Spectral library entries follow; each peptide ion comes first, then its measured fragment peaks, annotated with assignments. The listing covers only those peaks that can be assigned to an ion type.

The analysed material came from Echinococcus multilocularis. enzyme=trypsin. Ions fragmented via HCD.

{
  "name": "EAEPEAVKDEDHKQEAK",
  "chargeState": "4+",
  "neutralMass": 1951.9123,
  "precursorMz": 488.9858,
  "MZ": [147.1129, 173.0921, 183.0765, 201.0874, 218.1503, 298.1409, 370.7060, 457.2377, 475.2505, 541.2455, 541.9389, 550.2569, 585.3375, 603.3443, 614.3056, 663.8347, 699.3520, 699.8559, 740.3978, 754.8682, 763.8744, 764.3831, 1099.4877],
  "intensity": [83.4, 49.7, 85.8, 44.9, 83.5, 43.4, 100.0, 25.4, 28.6, 20.1, 88.3, 55.1, 52.9, 32.0, 48.0, 25.7, 44.4, 44.8, 25.0, 23.6, 26.3, 33.2, 25.0],
  "annotation": ["y1", "a2", "b2-H2O", "b2", "y2", "AEP internal", "y6^2+", "y4-H2O", "y4", "b10-NH3^2+", "y14^3+", "y9^2+", "y5-H2O", "y5", "y10^2+", "y11^2+", "y12^2+", "y12^2+ isotope", "y6", "y13-H2O^2+", "y13^2+", "y13^2+ isotope", "y9"]
}
Confidence in the match: 99%

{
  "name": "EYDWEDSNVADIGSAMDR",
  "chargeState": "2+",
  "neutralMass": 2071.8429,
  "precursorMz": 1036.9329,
  "MZ": [158.0926, 159.0916, 175.1189, 202.0840, 216.0994, 265.1183, 274.1186, 275.1018, 279.0979, 290.1459, 293.1133, 302.1133, 316.1292, 390.1285, 404.1591, 408.1403, 416.1739, 421.1840, 431.1544, 465.1803, 492.2245, 546.1817, 566.2281, 576.2097, 579.2540, 594.2203, 619.2548, 636.2766, 705.2520, 723.2581, 731.3188, 749.3606, 864.3881, 907.3100, 935.4250, 1034.4919, 1148.5312, 1235.5664, 1350.5927, 1461.6322, 1479.6365],
  "intensity": [4.7, 65.6, 54.4, 5.7, 5.2, 22.3, 20.1, 32.4, 4.4, 10.5, 5.5, 29.5, 11.5, 32.7, 4.4, 18.0, 3.9, 12.0, 16.8, 3.8, 11.4, 5.4, 7.5, 16.1, 14.5, 10.3, 4.6, 90.0, 7.4, 3.9, 4.3, 80.5, 39.6, 5.1, 100.0, 29.2, 19.7, 40.6, 37.4, 5.5, 23.4],
  "annotation": ["y1-NH3", "imm(W)", "y1", "SN internal", "GSA internal", "a2", "DW-CO internal", "b2-H2O", "YD internal", "y2", "b2", "DW internal", "WE internal", "b3-H2O", "y3-NH3", "b3", "DSNV internal", "y3", "DWE internal", "YDW internal", "y4", "DWED internal", "a4", "b4-H2O", "y5", "b4", "y6-NH3", "y6", "b5-H2O", "b5", "y14-H2O^2+", "y7", "y8", "b7-H2O", "y9", "y10", "y11", "y12", "y13", "y14-H2O", "y14"]
}
Confidence in the match: 99%

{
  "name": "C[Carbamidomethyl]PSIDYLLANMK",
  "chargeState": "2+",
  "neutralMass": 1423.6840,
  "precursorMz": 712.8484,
  "MZ": [104.0534, 129.1023, 130.0865, 133.0432, 136.0759, 147.1129, 157.0974, 167.0816, 173.1283, 185.0918, 185.1285, 186.0878, 201.1233, 230.0962, 251.1040, 258.0893, 278.1529, 279.0974, 299.1726, 327.1116, 345.1229, 375.1699, 392.1886, 430.2087, 440.1916, 463.2323, 505.2647, 555.2216, 576.3210, 632.8331, 689.4057, 704.3397, 718.2820, 831.3747, 849.3839, 852.4530, 967.4930, 1080.5679, 1167.6095],
  "intensity": [29.2, 60.1, 37.5, 100.0, 54.6, 62.5, 18.9, 49.1, 58.9, 35.4, 13.0, 19.7, 28.1, 29.9, 13.3, 52.3, 51.5, 22.2, 22.5, 65.1, 81.3, 33.5, 90.9, 13.4, 15.4, 91.3, 14.4, 14.8, 62.3, 11.7, 36.3, 10.7, 11.2, 11.9, 12.3, 42.6, 89.0, 25.8, 38.9],
  "annotation": ["imm(M)", "y1-H2O", "y1-NH3", "a1", "imm(Y)", "y1", "PS-CO internal", "PS-H2O internal", "SI-CO internal", "PS internal", "LA internal", "AN internal", "SI internal", "a2", "DY-CO internal", "b2", "y2", "DY internal", "LAN internal", "b3-H2O", "b3", "y3-NH3", "y3", "LANM internal", "b4-H2O", "y4", "IDYL internal", "b5-H2O", "y5", "y11^2+", "y6", "parent-NH3^2+", "b6-H2O", "b7-H2O", "b7", "y7", "y8", "y9", "y10"]
}
Confidence in the match: 99%

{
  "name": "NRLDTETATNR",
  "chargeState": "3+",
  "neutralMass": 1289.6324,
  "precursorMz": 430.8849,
  "MZ": [102.0553, 112.0870, 158.0917, 175.1191, 254.1239, 271.1500, 272.1346, 289.1611, 390.2089, 443.2331, 461.2452, 482.2361, 499.2601, 562.2928, 582.2977, 600.3090, 701.3565, 729.3492, 812.3900],
  "intensity": [94.1, 20.3, 16.8, 100.0, 19.5, 27.6, 12.5, 23.5, 85.9, 16.4, 73.9, 12.6, 87.8, 94.1, 47.9, 53.7, 19.4, 39.1, 16.0],
  "annotation": ["imm(E)", "imm(R-NH3)", "y1-NH3", "y1", "b2-NH3", "b2", "y2-NH3", "y2", "y3", "y4-H2O", "y4", "b4-NH3", "b4", "y5", "b5-H2O", "b5", "a6", "b6", "b7-H2O"]
}
Confidence in the match: 99%